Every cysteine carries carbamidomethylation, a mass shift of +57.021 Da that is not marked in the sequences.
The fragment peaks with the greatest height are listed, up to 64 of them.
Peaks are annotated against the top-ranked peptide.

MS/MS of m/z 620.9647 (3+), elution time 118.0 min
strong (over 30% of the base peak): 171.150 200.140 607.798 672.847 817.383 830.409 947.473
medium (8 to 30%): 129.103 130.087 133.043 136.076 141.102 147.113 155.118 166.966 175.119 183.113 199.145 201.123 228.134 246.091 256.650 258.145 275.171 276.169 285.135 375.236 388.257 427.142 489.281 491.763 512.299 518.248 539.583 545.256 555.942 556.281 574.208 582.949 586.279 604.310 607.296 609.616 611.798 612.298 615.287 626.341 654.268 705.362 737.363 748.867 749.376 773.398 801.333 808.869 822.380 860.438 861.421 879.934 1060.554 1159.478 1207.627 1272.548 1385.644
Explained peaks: y1 = 175.119, y2 = 276.169, y3 = 375.236, y4 = 512.299, y4^2 = 256.650, y5 = 626.341, y6 = 773.398, y7 = 860.438, y8 = 947.473, y9 = 1060.554, y10 = 1207.627, y10^2 = 604.310, y11^2 = 672.847, y12^2 = 737.363, y13^2 = 817.383, y13^3 = 545.256, y14^3 = 582.949, b2 = 228.134, b5 = 654.268, b6 = 801.333, y13-NH3^2 = 808.869, a2 = 200.140, p-NH3^3 = 615.287, int(LS-H2O) = 183.113, int(LS) = 201.123, int(HF) = 285.135, int(CEH) = 427.142, int(CEHF) = 574.208, imm. C(cam) = 133.043
Match: NICEHFLSSFNHVTR 99%
PTMs: only the fixed ones
Formula: C81H121N25O24S
Matched intensity: 52%
Bond coverage: 14 of 14
Source protein: Uricase (Uox, P25688)
Precursor neutral mass: 1859.872 Da
Termini: one end was not made by the enzyme
Order not shown by the fragments: none

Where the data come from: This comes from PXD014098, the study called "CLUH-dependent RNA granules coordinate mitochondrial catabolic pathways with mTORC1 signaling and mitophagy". The sample originates from Mus musculus. Proteins extracted in 4% SDS, acetone precipitated, reduced/alkylated, LysC/trypsin digested, SDB-RPS StageTip desalted; Easy nLC 1000 with 50 cm C18 column, 240 min gradient, Q Exactive Plus DDA top10 HCD; MaxQuant LFQ. The sample: material: primary hepatocytes; genotype: liver-specific Cluh knockout. Digestion protease: trypsin. Note that fragmentation was by HCD.